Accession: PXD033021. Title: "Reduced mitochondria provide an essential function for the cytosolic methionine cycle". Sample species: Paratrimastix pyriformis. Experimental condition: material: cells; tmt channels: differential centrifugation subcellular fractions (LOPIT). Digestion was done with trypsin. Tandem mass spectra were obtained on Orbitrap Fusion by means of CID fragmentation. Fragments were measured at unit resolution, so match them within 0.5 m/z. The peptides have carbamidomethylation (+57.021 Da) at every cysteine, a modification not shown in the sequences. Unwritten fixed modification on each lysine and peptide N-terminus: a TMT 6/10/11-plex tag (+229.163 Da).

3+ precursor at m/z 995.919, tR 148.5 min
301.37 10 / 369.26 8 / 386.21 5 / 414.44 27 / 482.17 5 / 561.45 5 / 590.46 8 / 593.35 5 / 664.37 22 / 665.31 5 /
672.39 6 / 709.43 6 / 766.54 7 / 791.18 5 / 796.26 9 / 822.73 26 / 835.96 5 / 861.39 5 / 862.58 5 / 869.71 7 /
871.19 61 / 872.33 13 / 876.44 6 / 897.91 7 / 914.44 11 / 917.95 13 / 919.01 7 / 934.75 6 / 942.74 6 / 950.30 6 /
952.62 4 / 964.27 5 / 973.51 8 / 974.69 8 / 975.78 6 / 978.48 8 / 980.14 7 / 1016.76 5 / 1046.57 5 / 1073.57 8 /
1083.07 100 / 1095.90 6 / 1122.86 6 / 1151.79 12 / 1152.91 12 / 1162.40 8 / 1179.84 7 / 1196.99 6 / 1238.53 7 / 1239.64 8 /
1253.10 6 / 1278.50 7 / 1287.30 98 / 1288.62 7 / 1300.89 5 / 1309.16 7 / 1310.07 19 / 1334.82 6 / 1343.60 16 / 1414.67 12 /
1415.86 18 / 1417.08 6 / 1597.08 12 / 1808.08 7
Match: ALPPVDKPLTQTDELLSNILPPR [0.99]
PTMs: only the fixed ones | Elemental formula: C130[13C]8H231N31[15N]2O39 | Explained intensity: 35% | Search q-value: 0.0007 | From protein: RNA helicase (PAPYR_7785, A0ABQ8UFG0) | Residues: 1072-1094 | Organism: Paratrimastix pyriformis | Precursor neutral mass: 2984.735 Da
Assigned peaks: 369.26 (y3); 709.43 (y6); 1151.79 (y10); 1597.08 (y14); 1083.07 (y17++); 1238.53 (y20++); 1343.60 (y22++); 301.37 (b1); 414.44 (b2); 822.73 (b6); 1179.84 (b7); 917.95 (b13++); 1095.90 (b16++); 1253.10 (b19++); 973.51 (b14-H2O++); 590.46 (b7++ or b4-H2O)